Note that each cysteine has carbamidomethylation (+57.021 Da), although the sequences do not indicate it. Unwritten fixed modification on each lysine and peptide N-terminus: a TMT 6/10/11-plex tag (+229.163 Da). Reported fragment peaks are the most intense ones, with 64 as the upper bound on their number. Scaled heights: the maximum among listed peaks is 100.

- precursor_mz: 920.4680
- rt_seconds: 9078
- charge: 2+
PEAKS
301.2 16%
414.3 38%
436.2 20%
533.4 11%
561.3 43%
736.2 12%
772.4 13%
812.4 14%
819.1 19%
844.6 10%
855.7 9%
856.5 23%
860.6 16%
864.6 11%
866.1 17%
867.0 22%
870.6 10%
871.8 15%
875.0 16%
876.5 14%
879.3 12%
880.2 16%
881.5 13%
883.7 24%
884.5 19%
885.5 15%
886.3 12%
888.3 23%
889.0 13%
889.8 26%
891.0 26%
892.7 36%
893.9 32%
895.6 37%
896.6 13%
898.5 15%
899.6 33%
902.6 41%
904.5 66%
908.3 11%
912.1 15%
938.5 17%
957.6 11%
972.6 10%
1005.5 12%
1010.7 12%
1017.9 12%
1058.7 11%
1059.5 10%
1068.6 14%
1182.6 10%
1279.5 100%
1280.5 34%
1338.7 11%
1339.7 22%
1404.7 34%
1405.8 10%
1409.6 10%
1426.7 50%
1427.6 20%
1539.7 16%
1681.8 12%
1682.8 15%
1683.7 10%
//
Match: AIFPNGQFQGDNFR
Reliability: very strong, 99%
Modifications: only the fixed ones; Chemical formula: C81[13C]4H123N22[15N]O23; Monoisotopic mass: 1838.9267 Da; Mass error: -2.8 ppm; Explained intensity: 36%; Cleavages seen: 8 of 13; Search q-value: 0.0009; Source protein: E3 ubiquitin-protein ligase CBL-B (Cblb, Q3TTA7); Order not shown by the fragments: G6-Q7, Q9-D11, N12-R14
Fragment matches:
- 301.2: b1
- 414.3: b2
- 436.2: y3
- 533.4: a3
- 561.3: b3
- 736.2: y6
- 772.4: b5
- 812.4: b6-NH3
- 957.6: b7
- 1068.6: y9
- 1182.6: y10
- 1279.5: y11
- 1280.5: y11 iso1
- 1404.7: b11
- 1405.8: b11 iso1
- 1409.6: y12-NH3
- 1426.7: y12
- 1427.6: y12 iso1
- 1539.7: y13

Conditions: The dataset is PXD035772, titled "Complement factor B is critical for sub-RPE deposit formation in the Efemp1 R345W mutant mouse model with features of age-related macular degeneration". The origin of the sample is Mus musculus. The digest was prepared with trypsin. Mass spectrometer: Orbitrap Fusion Lumos. Fragmentation method: CID. Fragment m/z values are accurate only to about 0.5.